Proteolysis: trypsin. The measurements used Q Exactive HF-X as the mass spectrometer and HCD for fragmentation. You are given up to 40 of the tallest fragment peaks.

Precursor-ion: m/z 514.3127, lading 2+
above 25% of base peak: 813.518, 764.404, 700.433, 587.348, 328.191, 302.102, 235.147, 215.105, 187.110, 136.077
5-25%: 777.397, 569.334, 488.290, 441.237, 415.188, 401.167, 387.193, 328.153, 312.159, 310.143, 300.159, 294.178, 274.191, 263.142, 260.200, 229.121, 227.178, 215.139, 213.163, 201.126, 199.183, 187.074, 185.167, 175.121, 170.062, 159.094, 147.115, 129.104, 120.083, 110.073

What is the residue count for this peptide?
Length: 9 residues.

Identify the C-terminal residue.
That is lysine (K).

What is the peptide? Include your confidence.
1. DVLLPTELK (confidence 0.99)

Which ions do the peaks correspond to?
{"y1": 147.115, "y2": 260.200, "y5": 587.348, "y5²⁺": 294.178, "y6": 700.433, "y7": 813.518, "b2": 215.105, "b3": 328.191, "y1-H2O": 129.104, "y5-H2O": 569.334, "a2": 187.110, "internal VL-CO": 185.167, "internal LL-CO": 199.183, "internal VL": 213.163, "internal LL": 227.178, "internal PTE-H2O": 310.143, "internal PTE": 328.153, "internal LPTE": 441.237}

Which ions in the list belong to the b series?
b2 and b3.

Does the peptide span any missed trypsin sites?
Count: 0.